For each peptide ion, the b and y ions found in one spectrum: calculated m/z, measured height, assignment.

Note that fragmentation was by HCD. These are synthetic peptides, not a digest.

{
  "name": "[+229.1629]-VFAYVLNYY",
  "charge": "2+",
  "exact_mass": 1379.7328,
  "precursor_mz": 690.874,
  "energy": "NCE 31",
  "mz_array": [182.0812,329.2386,345.1445,476.3070,547.3442,710.4075,809.4759,922.5599,1036.6029],
  "intensity_array": [4,5,14,6,26,80,100,38,32],
  "label": ["y1+","b1+","y2+","b2+","b3+","b4+","b5+","b6+","b7+"]
}

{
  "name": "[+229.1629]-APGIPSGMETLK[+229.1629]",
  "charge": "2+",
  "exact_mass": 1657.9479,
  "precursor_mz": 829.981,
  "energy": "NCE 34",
  "mz_array": [301.2073,376.2757,398.2601,455.2816,489.3598,546.3021,568.3656,590.4075,602.8441,679.8812,719.4501,752.4504,809.4719,850.4905,907.5120,940.5123,994.5441,1069.5549,1091.5968,1170.6027,1204.6809,1261.7024,1283.6866,1358.7551],
  "intensity_array": [100,28,3,22,10,18,52,15,1,15,7,2,2,3,5,1,4,3,50,2,2,2,2,23],
  "label": ["b1+","y1+","b2+","b3+","y2+","y8++","b4+","y3+","y9++","y11++","y4+","b6+","b7+","y5+","y6+","b8+","y7+","b9+","y8+","b10+","y9+","y10+","b11+","y11+"]
}

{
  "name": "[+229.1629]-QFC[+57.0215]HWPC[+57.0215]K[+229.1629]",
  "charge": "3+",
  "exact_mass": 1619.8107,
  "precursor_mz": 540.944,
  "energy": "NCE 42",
  "mz_array": [120.0811,268.6568,317.1832,358.2288,376.2757,401.6970,494.7367,505.2972,536.3064,633.3591,665.3278,802.3868,819.4385],
  "intensity_array": [12,2,28,74,73,9,3,58,58,100,83,20,3],
  "label": ["Imm-F","y2++","y3++","b1+","y1+","b4++","b5++","b2+","y2+","y3+","b3+","b4+","y4+"]
}

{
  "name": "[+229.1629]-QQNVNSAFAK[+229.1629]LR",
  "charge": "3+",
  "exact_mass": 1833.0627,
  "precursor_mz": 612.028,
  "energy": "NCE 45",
  "mz_array": [120.0811,175.1190,288.2030,323.2341,358.2288,358.7527,432.2869,467.8054,486.2874,511.3214,568.3429,600.3303,617.8771,645.4609,738.9279,813.4417,830.4828,863.5665,900.4736,934.6036,971.5108,1021.6356,1135.6785,1189.6163,1234.7469,1348.7898,1476.8484],
  "intensity_array": [40,69,10,2,69,3,2,2,70,4,5,100,4,6,5,20,6,16,13,12,12,20,28,6,7,10,4],
  "label": ["Imm-F","y1+","y2+","y3++","b1+","y4++","y5++","y6++","b2+","y7++","y8++","b3+","y9++","y3+","y11++","b5+","b11++","y5+","b6+","y6+","b7+","y7+","y8+","b9+","y9+","y10+","y11+"]
}

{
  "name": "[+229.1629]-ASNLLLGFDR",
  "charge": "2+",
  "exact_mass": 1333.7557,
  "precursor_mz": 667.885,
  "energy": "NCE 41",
  "mz_array": [175.1190,290.1459,301.2073,388.2393,437.2143,494.2358,502.2823,607.3198,615.3663,720.4039,728.4504,833.4880,841.5345,898.5559,947.5309,1034.5629,1045.6244,1160.6512],
  "intensity_array": [100,6,23,13,3,13,62,11,78,9,47,6,10,10,4,11,1,9],
  "label": ["y1+","y2+","b1+","b2+","y3+","y4+","b3+","y5+","b4+","y6+","b5+","y7+","b6+","b7+","y8+","y9+","b8+","b9+"]
}

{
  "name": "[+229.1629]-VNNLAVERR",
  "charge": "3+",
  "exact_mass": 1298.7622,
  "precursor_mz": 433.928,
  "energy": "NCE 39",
  "mz_array": [166.1137,175.1190,280.1692,315.6877,329.2386,331.2201,372.2298,443.2816,460.2627,486.2727,557.3245,559.3311,563.3325,630.3682,670.4086,741.4457,969.5566],
  "intensity_array": [27,100,6,6,14,18,5,31,7,11,76,12,9,8,9,8,5],
  "label": ["y2++","y1+","y4++","y5++","b1+","y2+","y6++","b2+","y3+","y8++","b3+","y4+","b8++","y5+","b4+","b5+","b7+"]
}

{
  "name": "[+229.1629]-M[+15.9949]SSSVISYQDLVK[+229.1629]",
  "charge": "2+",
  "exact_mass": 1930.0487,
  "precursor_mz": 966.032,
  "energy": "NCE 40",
  "mz_array": [376.2757,377.2056,464.2376,475.3441,551.2697,588.4282,638.3017,703.4551,737.3701,831.5137,850.4542,937.4862,994.5771,1081.6091,1194.6931,1293.7616,1380.7936,1467.8257,1554.8577],
  "intensity_array": [100,9,3,36,4,56,12,17,11,11,5,3,10,16,6,2,2,4,1],
  "label": ["y1+","b1+","b2+","y2+","b3+","y3+","b4+","y4+","b5+","y5+","b6+","b7+","y6+","y7+","y8+","y9+","y10+","y11+","y12+"]
}

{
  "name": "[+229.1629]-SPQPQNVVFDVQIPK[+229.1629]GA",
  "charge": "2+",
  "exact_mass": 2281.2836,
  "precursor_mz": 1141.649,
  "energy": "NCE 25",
  "mz_array": [317.2022,542.3136,601.3871,714.4711,767.4249,842.5297,870.9959,881.4678,941.5981,980.5363,983.5516,1056.6251,1068.6145,1079.6046,1097.1252,1203.6935,1226.6731,1302.7620,1341.7001,1401.8303,1440.7684,1515.8733,1568.8270,1681.9111,1740.9846,1966.0959],
  "intensity_array": [12,22,100,11,4,8,8,4,19,10,27,6,13,9,7,9,5,8,15,1,3,2,5,16,4,1],
  "label": ["b1+","b3+","y4+","y5+","b5+","y6+","y14++","b6+","y7+","b7+","y16++","y8+","b15++","b8+","b16++","y9+","b9+","y10+","b10+","y11+","b11+","y12+","b12+","b13+","y14+","y16+"]
}

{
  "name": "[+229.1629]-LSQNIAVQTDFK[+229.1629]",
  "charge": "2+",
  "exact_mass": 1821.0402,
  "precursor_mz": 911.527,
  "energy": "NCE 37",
  "mz_array": [343.2543,376.2757,430.2863,523.3442,558.3448,638.3711,672.3878,739.4188,785.4719,856.5090,867.4774,955.5774,966.5458,1037.5829,1083.6360,1150.6670,1184.6836,1264.7098,1299.7106,1392.7684,1446.7791,1479.8004],
  "intensity_array": [43,34,26,100,26,16,69,23,42,53,27,27,19,26,10,7,3,6,14,2,2,7],
  "label": ["b1+","y1+","b2+","y2+","b3+","y3+","b4+","y4+","b5+","b6+","y5+","b7+","y6+","y7+","b8+","y8+","b9+","y9+","b10+","y10+","b11+","y11+"]
}

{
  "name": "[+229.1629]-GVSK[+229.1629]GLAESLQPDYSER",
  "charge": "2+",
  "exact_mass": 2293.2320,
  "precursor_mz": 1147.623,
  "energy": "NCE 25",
  "mz_array": [175.1190,386.2601,391.1936,473.2921,554.2569,766.3366,830.5500,870.9985,887.5715,894.3952,911.4808,954.9969,1000.6555,1004.5311,1007.4792,1060.5674,1071.6926,1094.5112,1200.7352,1223.5538,1294.5909,1400.8513,1528.9099,1740.9896],
  "intensity_array": [21,6,5,4,100,46,13,5,4,9,5,7,9,4,5,5,6,19,17,4,3,5,11,9],
  "label": ["y1+","b2+","y3+","b3+","y4+","y6+","b4+","b13++","b5+","y7+","y14++","y15++","b6+","y16++","y8+","b16++","b7+","y9+","b8+","y10+","y11+","b10+","b11+","b13+"]
}

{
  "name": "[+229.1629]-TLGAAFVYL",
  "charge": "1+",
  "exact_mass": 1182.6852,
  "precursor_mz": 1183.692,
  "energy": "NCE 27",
  "mz_array": [331.2179,444.3019,501.3234,572.3605,643.3976,790.4661,853.4818,889.5345,1052.5978],
  "intensity_array": [8,15,9,25,46,67,2,100,39],
  "label": ["b1+","b2+","b3+","b4+","b5+","b6+","y8+","b7+","b8+"]
}

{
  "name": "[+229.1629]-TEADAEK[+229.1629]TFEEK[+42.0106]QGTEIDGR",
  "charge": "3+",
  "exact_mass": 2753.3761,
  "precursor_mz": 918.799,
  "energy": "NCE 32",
  "mz_array": [175.1190,232.1404,331.2179,347.1674,460.2514,531.2976,589.2940,602.3347,646.3245,652.8585,690.3417,717.3616,726.3928,747.3632,790.9141,846.4042,855.4354,875.4218,940.4881,954.9969,1004.5174,1019.5181,1033.0281,1045.5272,1055.0367,1083.5520,1112.5502,1148.0687,1174.5698,1204.6154,1212.5901,1262.1288,1290.6395,1303.6124,1450.6809,1551.7285],
  "intensity_array": [7,100,8,5,18,3,3,13,32,11,2,4,9,10,17,9,17,6,15,8,13,2,3,7,20,3,1,14,6,3,4,23,8,3,2,2],
  "label": ["y1+","y2+","b1+","y3+","y4+","b3+","y5+","b7++","b4+","b8++","y6+","b5+","b9++","y7+","b10++","b6+","b11++","y8+","b12++","y14++","b13++","y15++","b14++","y9+","y16++","b15++","y17++","y18++","y10+","b17++","y19++","b18++","b19++","y11+","y12+","y13+"]
}

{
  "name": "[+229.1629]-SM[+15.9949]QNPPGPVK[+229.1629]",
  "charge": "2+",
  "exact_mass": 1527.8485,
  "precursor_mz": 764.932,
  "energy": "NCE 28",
  "mz_array": [317.2022,376.2757,412.2656,464.2376,572.3969,592.2962,629.4184,706.3391,726.4711,803.3919,823.5239,937.5668,957.4661,1065.6254,1153.5873],
  "intensity_array": [7,42,11,6,12,12,10,79,33,11,100,8,6,4,6],
  "label": ["b1+","y1+","y6++","b2+","y3+","b3+","y4+","b4+","y5+","b5+","y6+","y7+","b7+","y8+","b9+"]
}